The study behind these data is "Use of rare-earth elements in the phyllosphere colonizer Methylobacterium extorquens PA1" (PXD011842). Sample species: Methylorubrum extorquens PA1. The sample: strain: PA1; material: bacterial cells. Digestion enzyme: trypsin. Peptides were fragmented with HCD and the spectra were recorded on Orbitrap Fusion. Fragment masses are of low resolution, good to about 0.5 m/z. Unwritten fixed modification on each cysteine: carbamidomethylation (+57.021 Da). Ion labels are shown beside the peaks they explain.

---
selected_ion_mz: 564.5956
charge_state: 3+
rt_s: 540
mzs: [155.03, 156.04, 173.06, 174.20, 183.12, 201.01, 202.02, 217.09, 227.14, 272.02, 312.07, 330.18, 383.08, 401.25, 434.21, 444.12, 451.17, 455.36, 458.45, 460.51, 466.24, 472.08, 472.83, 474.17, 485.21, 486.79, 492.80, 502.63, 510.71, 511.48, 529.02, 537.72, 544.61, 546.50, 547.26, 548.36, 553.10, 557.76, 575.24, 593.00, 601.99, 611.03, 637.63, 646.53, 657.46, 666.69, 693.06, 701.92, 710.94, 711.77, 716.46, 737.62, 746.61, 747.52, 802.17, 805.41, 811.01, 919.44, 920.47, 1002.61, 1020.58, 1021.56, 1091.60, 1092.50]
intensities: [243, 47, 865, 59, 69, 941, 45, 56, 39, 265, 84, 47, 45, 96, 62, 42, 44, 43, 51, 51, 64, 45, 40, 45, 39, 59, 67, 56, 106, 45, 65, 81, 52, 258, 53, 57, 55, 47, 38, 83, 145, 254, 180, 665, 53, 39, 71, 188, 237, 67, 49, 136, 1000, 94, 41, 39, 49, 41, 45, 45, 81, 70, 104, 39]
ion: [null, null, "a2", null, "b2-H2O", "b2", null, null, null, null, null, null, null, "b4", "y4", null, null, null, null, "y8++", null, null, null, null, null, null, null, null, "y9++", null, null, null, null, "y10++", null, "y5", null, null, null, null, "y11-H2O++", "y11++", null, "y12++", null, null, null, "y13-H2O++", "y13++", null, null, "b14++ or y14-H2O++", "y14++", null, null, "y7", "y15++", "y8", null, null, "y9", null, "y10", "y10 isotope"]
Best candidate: AEAEAEATNEKNKSEA (secure, 99%)
PTMs: none | Molecular formula: C67H110N20O31 | Mass error: +0.2 ppm | Cleavages seen: 11 of 15 | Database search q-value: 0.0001 | Protein's organism: Methylorubrum extorquens | Precursor neutral mass: 1690.765 Da | Order not fixed by the main ion series: E10-K11, K13-A16